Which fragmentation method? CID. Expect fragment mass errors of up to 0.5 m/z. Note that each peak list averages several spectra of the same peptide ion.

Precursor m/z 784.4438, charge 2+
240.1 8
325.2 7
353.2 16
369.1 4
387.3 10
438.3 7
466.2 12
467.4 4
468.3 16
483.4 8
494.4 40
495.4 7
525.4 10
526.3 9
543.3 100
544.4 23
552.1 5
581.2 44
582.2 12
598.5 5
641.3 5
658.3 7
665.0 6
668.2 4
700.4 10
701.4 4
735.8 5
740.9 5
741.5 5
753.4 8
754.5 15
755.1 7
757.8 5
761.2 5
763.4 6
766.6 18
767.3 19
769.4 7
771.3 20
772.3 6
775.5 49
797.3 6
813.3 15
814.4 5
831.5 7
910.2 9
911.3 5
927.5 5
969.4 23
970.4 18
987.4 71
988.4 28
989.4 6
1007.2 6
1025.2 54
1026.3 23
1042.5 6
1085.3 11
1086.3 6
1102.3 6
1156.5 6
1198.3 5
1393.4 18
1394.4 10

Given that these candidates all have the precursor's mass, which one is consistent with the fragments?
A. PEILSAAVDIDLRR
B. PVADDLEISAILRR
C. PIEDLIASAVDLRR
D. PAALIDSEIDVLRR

It's D: PAALIDSEIDVLRR.

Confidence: 0.99
Peak assignments: 543.3 y4, 658.3 y5, 771.3 y6, 987.4 y8, 494.4 y8(2+), 1102.3 y9, 665.0 y11(2+), 700.4 y12(2+), 735.8 y13(2+), 240.1 b3, 353.2 b4, 466.2 b5, 581.2 b6, 668.2 b7, 797.3 b8, 910.2 b9, 1025.2 b10, 1393.4 b13, 525.4 y4-H2O, 641.3 y5-NH3, 753.4 y6-H2O, 969.4 y8-H2O, 1085.3 y9-NH3, 325.2 a4, 438.3 a5, 775.5 prec-H2O(2+), 467.4 b5 13C, 544.4 y4 13C, 582.2 b6 13C, 772.3 y6 13C, 911.3 b9 13C, 988.4 y8 13C, 1026.3 b10 13C, 1086.3 y9-NH3 13C, 1394.4 b13 13C